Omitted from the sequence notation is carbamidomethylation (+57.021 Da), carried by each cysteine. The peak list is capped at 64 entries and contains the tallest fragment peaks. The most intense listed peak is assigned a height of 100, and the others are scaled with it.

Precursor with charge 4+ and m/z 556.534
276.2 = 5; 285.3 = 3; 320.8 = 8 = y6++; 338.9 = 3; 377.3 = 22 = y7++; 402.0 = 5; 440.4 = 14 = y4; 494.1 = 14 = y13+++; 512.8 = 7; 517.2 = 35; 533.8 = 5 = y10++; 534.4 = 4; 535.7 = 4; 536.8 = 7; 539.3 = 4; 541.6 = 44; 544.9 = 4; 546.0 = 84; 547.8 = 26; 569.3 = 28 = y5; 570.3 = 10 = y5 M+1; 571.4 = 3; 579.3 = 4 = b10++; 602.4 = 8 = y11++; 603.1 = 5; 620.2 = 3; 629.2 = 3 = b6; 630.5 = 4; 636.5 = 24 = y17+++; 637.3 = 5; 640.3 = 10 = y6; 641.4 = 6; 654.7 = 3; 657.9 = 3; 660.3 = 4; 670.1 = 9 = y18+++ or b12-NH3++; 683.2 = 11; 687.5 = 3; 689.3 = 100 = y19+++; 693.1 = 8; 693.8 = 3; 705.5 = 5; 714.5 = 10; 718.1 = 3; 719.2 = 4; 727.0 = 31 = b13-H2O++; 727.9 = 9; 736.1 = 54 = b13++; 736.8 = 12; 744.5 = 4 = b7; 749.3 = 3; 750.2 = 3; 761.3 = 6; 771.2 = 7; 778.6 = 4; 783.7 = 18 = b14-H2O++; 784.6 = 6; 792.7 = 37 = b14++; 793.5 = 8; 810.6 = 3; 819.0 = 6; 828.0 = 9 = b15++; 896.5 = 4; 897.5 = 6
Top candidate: (carb)-DGTGVRDYIHVVDLAEGHVK - fair

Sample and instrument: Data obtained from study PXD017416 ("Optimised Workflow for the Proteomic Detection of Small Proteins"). Taxon: Bacillus subtilis subsp. subtilis str. 168. Experimental condition: strain: 168 trp+; material: cells; extract: Lys-C digest; method: LTQ Orbitrap Elite, CID. The peptide ions were fragmented by CID. Expect fragment mass errors of up to 0.5 m/z.